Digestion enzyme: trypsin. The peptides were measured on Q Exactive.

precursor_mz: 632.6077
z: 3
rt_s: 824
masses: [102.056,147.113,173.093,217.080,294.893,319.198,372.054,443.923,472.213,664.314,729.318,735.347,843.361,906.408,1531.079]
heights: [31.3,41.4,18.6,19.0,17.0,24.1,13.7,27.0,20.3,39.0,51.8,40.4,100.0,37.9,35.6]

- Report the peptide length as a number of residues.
  Residue count: 17.

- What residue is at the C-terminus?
  Lysine, written K.

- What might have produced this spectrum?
  AERDEQNM(+15.99)GNASEETAK
Chance of being right: 0.99

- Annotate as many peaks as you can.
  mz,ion
102.056,immonium E
147.113,y1
173.093,a2
217.080,int. SE
319.198,y3
472.213,b4
664.314,y6
729.318,b6
735.347,y7
843.361,b7
906.408,y9

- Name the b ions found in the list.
  b4, b6 and b7.